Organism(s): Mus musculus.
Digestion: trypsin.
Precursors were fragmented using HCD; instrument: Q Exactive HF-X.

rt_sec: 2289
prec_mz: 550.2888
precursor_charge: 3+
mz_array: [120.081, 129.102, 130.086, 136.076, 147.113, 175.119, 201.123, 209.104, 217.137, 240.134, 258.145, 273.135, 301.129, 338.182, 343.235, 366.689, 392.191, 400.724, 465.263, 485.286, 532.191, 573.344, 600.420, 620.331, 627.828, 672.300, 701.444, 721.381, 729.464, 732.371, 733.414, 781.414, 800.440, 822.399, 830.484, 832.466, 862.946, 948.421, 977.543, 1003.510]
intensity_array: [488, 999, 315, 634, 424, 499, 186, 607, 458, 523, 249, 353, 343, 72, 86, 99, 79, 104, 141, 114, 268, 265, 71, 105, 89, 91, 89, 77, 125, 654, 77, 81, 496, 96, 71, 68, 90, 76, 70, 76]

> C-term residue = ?
It is lysine (K).

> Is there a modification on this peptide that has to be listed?
No reportable modification.

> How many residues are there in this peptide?
Residues: 14.

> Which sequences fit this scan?
- AHSVYNFEKPVVMK [high, 99%]

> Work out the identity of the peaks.
120.081 F immonium, 129.102 y1-H2O, 130.086 y1-NH3, 136.076 Y immonium, 147.113 y1, 209.104 b2, 573.344 y5, 627.828 y10 2+, 672.300 b6, 701.444 y6, 830.484 y7, 948.421 b8, 977.543 y8